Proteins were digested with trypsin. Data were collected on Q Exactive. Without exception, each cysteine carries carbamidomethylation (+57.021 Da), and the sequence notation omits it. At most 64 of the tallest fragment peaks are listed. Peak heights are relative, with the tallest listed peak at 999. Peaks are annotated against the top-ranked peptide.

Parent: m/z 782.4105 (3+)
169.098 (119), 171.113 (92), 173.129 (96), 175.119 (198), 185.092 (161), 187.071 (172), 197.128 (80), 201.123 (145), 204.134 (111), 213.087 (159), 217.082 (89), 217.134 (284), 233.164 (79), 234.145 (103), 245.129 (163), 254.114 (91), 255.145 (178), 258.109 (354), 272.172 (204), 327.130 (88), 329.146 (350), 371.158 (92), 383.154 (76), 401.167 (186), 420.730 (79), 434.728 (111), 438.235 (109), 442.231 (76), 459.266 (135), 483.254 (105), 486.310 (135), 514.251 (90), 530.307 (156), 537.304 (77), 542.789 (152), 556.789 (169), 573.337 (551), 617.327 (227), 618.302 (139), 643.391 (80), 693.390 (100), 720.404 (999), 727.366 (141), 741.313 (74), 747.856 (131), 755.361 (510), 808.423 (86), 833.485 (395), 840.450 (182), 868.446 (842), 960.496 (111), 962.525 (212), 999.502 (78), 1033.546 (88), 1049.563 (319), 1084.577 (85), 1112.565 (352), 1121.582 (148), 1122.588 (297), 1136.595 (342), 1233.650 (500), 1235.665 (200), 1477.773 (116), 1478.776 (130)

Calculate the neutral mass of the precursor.
2344.210 Da, obtained as 3 × (m/z − 1.00728).

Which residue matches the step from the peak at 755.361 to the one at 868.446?
Taking the difference yields 113.085, in agreement with leucine or isoleucine (L/I), residue mass 113.084.

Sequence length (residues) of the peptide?
Its length is 20 residues.

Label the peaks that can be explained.
175.12: y_1 +R
272.17: y_2 +P
486.31: y_4 +TL
573.34: y_5 +S
720.40: y_6 +F
833.49: y_7 +I
962.53: y_8 +E
1049.56: y_9 +S
1136.60: y_10 +S
1233.65: y_11 +P
617.33: y_11^2+
1477.77: y_13 +PF
171.11: b_2 +IG
618.30: b_5 +YFH
755.36: b_6 +H
868.45: b_7 +I
434.73: b_7^2+
483.25: b_8^2+ +P
1112.57: b_9 +F
556.79: b_9^2+
255.15: y_2-NH3
747.86: b_13-H2O^2+
727.37: a_6
840.45: a_7
1084.58: a_9
185.09: internal PS
217.08: internal SE
217.13: internal PF-CO
245.13: internal PF
401.17: internal PSSE
514.25: internal PSSEI
1478.78: y_13 M+1

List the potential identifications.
{"IGYFHHIPFPSSEIFSTLPR": "confident"}
Likely interfering peptide: DAAAIAEIDGVVSFGK, 2+, precursor 781.91. Ions: b_2 187.07, y_2 204.13, b_3 258.11, b_4 329.15, y_4 438.24, b_5 442.23, y_5 537.30, y_7 693.39, y_8 808.42, y_11 1121.58